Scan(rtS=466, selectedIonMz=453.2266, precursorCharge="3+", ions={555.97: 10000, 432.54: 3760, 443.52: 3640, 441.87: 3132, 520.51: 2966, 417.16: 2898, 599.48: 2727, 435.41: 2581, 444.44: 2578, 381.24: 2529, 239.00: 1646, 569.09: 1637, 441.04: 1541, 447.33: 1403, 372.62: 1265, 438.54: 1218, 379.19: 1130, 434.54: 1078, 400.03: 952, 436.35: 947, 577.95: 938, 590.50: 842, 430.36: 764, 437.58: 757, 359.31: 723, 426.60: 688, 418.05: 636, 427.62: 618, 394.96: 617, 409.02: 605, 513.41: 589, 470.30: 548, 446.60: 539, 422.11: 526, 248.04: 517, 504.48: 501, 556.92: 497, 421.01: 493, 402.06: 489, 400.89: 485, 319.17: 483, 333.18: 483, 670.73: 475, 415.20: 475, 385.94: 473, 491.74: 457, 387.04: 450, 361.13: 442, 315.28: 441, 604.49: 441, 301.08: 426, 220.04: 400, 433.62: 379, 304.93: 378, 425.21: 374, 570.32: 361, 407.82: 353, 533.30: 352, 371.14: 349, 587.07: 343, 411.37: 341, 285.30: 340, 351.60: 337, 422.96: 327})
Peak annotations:
y2: 333.18
y3: 470.30
y4: 569.09
y9++: 520.51
y10++: 555.97
y11++: 599.48
y11+++: 400.03
b2: 248.04
b3: 319.17
y11-H2O++: 590.50
prec-H2O+++: 447.33
Match: C[Carbamidomethyl]SAGSRAVVHE[Carbamidomethyl]K
Match confidence: moderate
Lower-ranked matches: C[Carbamidomethyl]SAGSRAVVHEK[Carbamidomethyl] (very low)
Same sequence; the site is what is uncertain.

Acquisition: The sample originates from Bacillus subtilis subsp. subtilis str. 168. The peptides result from digestion with trypsin. Fragmentation | CID. Fragments were measured at unit resolution, so match them within 0.5 m/z.